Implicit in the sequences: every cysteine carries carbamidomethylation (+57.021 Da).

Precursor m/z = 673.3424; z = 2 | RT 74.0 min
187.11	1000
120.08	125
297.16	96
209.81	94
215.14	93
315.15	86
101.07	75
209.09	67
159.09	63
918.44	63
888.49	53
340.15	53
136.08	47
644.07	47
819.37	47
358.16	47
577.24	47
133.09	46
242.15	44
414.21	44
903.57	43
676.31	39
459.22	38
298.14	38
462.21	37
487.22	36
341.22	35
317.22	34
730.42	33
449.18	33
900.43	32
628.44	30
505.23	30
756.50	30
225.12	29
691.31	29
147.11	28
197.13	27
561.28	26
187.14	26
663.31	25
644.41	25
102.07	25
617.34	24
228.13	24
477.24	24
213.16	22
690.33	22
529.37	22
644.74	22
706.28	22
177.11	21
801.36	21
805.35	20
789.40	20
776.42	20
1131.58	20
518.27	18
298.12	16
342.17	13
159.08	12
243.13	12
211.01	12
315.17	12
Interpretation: EIDFWQVIQPA (99%)
Theoretical neutral mass: 1344.6714 Da | Intensity explained: 70% | Bond coverage: 8 of 10 | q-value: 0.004 | Protein: Ycf54-like protein (slr1780, P72777) | Protein's organism: Synechocystis sp. | Peptide ends: one end was not made by the enzyme
What each peak is: Q immonium 101.07, F immonium 120.08, W immonium 159.09, y2 187.11, internal VI 213.16, a2 215.14, b2-H2O 225.12, internal QV 228.13, internal IQ 242.15, b2 243.13, y3-H2O 297.16, y3-NH3 298.14, internal WQ 315.15, y3 315.17, b3-H2O 340.15, internal QVI 341.22, b3 358.16, internal WQV 414.21, internal DFW 449.18, internal FWQ 462.21, a4 477.24, b4-H2O 487.22, b4 505.23, internal FWQV 561.28, internal DFWQ 577.24, a5 663.31, b5 691.31, b6-H2O 801.36, b6 819.37, b7-H2O 900.43, b7 918.44

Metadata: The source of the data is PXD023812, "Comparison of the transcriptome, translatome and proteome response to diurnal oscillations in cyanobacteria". Biological source: Synechocystis sp. PCC 6803 substr. GT-I. Experimental condition: strain: PCC 6803 substrain GT-I; material: cells; medium: BG-11; setting: turbidostat photobioreactor, artificial day-night light regime, 7% CO2. Proteins were digested with trypsin. Note that the data were acquired on Q Exactive HF with HCD fragmentation.